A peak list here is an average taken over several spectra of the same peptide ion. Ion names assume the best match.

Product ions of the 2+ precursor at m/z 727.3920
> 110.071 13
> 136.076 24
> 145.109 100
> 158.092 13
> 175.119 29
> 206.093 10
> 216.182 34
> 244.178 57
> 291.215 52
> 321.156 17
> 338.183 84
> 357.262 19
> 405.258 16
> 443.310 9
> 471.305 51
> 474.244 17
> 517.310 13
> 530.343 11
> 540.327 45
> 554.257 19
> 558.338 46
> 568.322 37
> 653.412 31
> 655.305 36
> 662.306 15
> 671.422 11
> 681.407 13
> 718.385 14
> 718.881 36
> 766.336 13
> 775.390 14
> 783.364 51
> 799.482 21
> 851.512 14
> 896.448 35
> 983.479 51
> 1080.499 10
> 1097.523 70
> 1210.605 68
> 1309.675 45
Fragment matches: {"175.119": "y1+", "338.183": "y2+", "554.257": "y4+", "655.305": "y5+", "783.364": "y6+", "896.448": "y7+", "983.479": "y8+", "1097.523": "y9+", "1210.605": "y10+", "244.178": "b1+", "357.262": "b2+", "471.305": "b3+", "558.338": "b4+", "671.422": "b5+", "799.482": "b6+", "158.092": "y1-NH3+", "321.156": "y2-NH3+", "766.336": "y6-NH3+", "1080.499": "y9-NH3+", "540.327": "b4-H2O+", "653.412": "b5-H2O+", "216.182": "a1+", "443.310": "a3+", "530.343": "a4+", "718.385": "parent-H2O++", "718.881": "parent-NH3++", "136.076": "imm(Y)", "145.109": "whole tag"}
What it could be:
- [iTRAQ4plex]-VINSIQTSEYR	0.99
Formula: C60[13C]3H104N17[15N]O21; Intensity explained: 80%; Order not fixed by the main ion series: S8-E9

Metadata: The biological material was derived from Plasmodium falciparum. Peptides were fragmented with HCD.